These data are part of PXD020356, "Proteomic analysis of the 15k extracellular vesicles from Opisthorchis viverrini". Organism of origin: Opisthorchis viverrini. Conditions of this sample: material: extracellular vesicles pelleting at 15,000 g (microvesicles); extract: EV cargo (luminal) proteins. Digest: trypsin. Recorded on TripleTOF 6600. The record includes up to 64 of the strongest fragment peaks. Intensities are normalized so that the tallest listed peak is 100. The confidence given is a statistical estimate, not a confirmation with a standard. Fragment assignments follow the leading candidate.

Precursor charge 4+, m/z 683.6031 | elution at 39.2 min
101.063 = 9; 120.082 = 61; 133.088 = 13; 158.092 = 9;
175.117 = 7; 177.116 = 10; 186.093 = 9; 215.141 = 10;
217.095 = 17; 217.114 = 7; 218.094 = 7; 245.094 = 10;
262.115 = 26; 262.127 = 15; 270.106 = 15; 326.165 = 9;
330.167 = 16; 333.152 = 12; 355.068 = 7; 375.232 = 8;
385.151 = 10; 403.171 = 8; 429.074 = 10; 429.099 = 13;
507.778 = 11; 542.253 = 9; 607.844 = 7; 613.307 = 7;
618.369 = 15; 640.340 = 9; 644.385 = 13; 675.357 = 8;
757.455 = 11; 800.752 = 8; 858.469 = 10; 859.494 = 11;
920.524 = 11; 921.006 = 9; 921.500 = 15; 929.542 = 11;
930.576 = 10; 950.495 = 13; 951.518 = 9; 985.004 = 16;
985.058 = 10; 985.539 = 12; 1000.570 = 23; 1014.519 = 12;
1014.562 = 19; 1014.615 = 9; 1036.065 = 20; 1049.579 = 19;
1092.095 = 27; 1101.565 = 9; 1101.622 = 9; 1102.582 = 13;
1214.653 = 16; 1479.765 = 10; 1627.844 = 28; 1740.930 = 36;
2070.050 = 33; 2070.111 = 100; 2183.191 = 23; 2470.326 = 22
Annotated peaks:
120.082  immonium F
158.092  y(1)-NH3
175.117  y(1)
215.141  int. IT
245.094  b(2)-NH3
262.115  b(2)
330.167  int. SEI
333.152  b(3)
375.232  y(3)
507.778  y(9)(2+)
607.844  y(11)(2+)
618.369  y(5)
985.004  y(17)(2+)
1014.562  y(9)
1092.095  y(19)(2+)
1214.653  y(11)
1627.844  y(14)
1740.930  y(15)
2070.111  y(18)
2183.191  y(19)
2470.326  y(22)
Proposed sequence: FNASEITEVLFEHLSPAIDKDSIR 99%
Elemental formula: C122H191N31O40 | Monoisotopic mass: 2730.3865 Da | Precursor mass error: -1.2 ppm | Intensity explained: 49% | Bond coverage: 12 of 23 | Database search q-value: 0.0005 | Neutral mass: 2730.383 Da | Stretches of unproven order: F1-N2, S4-E5, E8-V9, F11-H13, L14-S15, P16-D19, K20-D21, S22-I23